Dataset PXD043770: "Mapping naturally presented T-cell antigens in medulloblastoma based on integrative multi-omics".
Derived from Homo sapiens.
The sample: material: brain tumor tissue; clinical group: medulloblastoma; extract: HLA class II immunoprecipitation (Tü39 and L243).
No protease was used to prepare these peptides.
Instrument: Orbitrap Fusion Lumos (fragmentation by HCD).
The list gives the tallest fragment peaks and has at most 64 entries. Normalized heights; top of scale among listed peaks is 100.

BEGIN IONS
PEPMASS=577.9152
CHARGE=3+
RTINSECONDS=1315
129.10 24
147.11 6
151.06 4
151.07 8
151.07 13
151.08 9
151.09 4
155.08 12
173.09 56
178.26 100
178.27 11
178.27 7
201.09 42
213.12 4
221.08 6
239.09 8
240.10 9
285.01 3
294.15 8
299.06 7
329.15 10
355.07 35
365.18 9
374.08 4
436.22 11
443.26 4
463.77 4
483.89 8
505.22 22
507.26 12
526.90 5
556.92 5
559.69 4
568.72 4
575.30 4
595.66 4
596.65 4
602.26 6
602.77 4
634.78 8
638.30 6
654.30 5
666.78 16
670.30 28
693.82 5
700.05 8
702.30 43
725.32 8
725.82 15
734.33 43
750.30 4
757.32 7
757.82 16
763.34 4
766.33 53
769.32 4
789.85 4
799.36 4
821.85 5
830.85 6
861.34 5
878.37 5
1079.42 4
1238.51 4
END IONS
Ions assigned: 129.10 = y1-H2O; 147.11 = y1; 173.09 = a2; 201.09 = b2; 329.15 = b3; 436.22 = y4; 507.26 = y5; 602.26 = y10^2; 634.78 = y11-CH4SO^2; 654.30 = y6; 666.78 = y11^2; 670.30 = y12-CH4SO^2; 702.30 = y12^2; 734.33 = y13-CH4SO^2; 757.32 = y13-H2O^2; 757.82 = y13-NH3^2; 766.33 = y13^2; 769.32 = y7; 821.85 = y14-H2O^2; 830.85 = y14^2
Suggested sequence: AEQAERYDDM(+15.99)ASAMK
Confidence: low, 55%
Competing matches: AEQAERYDDMASAM(+15.99)K (low, 40%)
These differ only in where the modification sits.